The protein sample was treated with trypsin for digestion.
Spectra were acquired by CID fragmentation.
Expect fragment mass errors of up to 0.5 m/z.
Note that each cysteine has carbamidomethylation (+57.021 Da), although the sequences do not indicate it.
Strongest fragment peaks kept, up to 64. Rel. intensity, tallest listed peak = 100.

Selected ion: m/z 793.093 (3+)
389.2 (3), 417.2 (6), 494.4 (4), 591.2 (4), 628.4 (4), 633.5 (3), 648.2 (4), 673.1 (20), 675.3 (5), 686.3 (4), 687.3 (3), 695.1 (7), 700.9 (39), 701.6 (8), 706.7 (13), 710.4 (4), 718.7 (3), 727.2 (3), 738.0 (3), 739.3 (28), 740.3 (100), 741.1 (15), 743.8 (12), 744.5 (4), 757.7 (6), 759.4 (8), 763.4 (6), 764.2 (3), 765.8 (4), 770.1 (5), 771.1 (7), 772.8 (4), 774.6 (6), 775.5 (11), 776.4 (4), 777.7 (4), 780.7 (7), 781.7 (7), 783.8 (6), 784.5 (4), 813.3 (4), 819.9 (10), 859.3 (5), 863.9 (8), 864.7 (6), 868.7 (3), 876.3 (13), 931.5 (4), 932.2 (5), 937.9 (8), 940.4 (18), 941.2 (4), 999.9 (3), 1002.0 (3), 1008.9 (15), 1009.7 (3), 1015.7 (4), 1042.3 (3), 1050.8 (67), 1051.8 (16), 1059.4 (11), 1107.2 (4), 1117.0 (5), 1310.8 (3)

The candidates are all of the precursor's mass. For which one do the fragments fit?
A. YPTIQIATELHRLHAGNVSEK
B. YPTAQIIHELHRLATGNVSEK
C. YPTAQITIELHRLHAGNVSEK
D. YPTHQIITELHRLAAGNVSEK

D fits best.

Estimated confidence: very high, 99%
Labelled peaks:
* 673.1 = y18+++
* 706.7 = y19+++
* 740.3 = b6+
* 775.5 = y8+
* 776.4 = y8+ iso1
* 819.9 = y15++
* 863.9 = b15-H2O++
* 876.3 = y16++
* 940.4 = y17++
* 1008.9 = y18++
* 1059.4 = y19++